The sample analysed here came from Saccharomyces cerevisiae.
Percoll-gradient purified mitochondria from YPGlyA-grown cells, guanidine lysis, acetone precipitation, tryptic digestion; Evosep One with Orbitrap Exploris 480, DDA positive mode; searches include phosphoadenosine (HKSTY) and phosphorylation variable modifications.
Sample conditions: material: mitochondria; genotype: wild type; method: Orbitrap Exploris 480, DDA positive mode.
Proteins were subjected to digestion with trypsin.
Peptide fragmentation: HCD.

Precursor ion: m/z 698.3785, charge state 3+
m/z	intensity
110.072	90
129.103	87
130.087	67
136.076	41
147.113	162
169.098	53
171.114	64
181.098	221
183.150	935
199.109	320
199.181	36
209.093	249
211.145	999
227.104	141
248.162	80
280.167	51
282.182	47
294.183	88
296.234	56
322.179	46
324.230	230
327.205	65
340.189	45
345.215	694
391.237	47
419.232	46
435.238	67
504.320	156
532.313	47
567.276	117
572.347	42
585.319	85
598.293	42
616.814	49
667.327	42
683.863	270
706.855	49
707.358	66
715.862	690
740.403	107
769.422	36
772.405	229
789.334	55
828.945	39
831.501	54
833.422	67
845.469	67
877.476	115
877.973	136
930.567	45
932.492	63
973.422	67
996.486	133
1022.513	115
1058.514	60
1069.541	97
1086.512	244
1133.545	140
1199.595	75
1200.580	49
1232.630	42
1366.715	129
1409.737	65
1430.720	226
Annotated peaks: y1 = 147.11; y2 = 248.16; y3 = 345.22; y6 = 572.35; y8 = 833.42; y9 = 996.49; y10 = 1133.55; y10^2 = 567.28; y11^2 = 616.81; y13 = 1430.72; y13^2 = 715.86; y14^2 = 772.41; y15^2 = 828.95; y16^2 = 877.48; y16^3 = 585.32; b2 = 227.10; b3 = 340.19; y1-18 = 129.10; y1-17 = 130.09; y3-18 = 327.21; y8-64 = 769.42; y9-64 = 932.49; y10-64 = 1069.54; y13-64 = 1366.72; y13-64^2 = 683.86; y13-18^2 = 706.86; y14-64^2 = 740.40; y16-64^2 = 845.47; b2-18 = 209.09; b3-18 = 322.18; b4-18 = 419.23; b5-18 = 532.31; a2 = 199.11; internal-GI = 171.11; internal-PI-28 = 183.15; internal-PI = 211.15; internal-IPI = 324.23; internal-PTVH = 435.24; H immonium = 110.07; Y immonium = 136.08; y13-18^2 isotope = 707.36; y16^2 isotope = 877.97
First choice: EPIPIIPTVHYNM(+15.99)GGIPTK
Confidence: secure, 99%
Elemental formula: C96H153N23O27S
Mass error: +5.2 ppm
Share of listed intensity explained: 81%
Cleavages seen: 13 of 18
Protein's organism: Saccharomyces cerevisiae
Measured neutral mass: 2092.114 Da
Order not shown by the fragments: E1-P2, P7-T8, N12-M13, G14-I16